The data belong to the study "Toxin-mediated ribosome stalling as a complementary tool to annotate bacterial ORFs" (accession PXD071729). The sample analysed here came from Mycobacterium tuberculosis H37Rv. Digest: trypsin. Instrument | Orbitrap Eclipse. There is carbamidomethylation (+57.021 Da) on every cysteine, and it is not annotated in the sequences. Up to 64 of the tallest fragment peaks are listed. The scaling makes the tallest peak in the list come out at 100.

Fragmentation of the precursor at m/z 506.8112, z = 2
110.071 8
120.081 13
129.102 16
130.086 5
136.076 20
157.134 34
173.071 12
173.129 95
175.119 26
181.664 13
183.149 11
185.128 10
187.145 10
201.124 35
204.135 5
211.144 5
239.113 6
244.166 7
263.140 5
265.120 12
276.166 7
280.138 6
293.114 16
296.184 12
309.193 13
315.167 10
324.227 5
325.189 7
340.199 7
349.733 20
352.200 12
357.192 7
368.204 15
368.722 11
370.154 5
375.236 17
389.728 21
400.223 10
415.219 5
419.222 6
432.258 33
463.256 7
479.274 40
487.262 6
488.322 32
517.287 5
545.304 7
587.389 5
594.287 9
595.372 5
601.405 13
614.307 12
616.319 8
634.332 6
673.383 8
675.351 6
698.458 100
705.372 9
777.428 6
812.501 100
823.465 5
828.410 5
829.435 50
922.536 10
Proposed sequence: TVNPIIVTR [almost certain]
Mods: none
Calculated monoisotopic mass: 1011.6077 Da
Share of listed intensity explained: 46%
Cleavages seen: 7 of 8
Species: Mycobacterium tuberculosis
Observed mass: 1011.608 Da
Matched peaks: 698.458 -> y6+ | 812.501 -> y7+ | 173.129 -> a2+ | 201.124 -> b2+ | 488.322 -> y4+ | 175.119 -> y1+ | 349.733 -> y6++ | 375.236 -> y3+ | 601.405 -> y5+ | 183.149 -> int. PI-CO | 315.167 -> b3+ | 276.166 -> y2+ | 325.189 -> int. NPI | 324.227 -> int. PII | 211.144 -> int. PI